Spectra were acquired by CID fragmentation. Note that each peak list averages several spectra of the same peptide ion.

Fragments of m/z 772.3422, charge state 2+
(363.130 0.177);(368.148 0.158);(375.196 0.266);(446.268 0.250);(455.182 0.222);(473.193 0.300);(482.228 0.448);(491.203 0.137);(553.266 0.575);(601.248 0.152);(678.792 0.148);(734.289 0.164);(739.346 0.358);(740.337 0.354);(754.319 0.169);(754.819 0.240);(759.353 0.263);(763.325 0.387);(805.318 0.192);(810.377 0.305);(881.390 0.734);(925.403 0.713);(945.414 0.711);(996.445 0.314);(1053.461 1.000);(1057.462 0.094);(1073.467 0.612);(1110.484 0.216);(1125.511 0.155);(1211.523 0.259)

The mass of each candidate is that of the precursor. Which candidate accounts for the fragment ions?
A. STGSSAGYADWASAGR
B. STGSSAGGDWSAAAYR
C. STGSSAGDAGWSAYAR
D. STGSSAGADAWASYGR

Candidate D, STGSSAGADAWASYGR. Totals of matched b and y ions: 4 for A, 4 for B, 6 for C and 11 for D.

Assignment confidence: 99%
Peak labels:
  482.228 y4
  553.266 y5
  739.346 y6
  810.377 y7
  925.403 y8
  996.445 y9
  1053.461 y10
  1211.523 y12
  491.203 b6
  734.289 b9
  805.318 b10
  473.193 b6-H2O
  601.248 b8-H2O
  763.325 p-H2O^2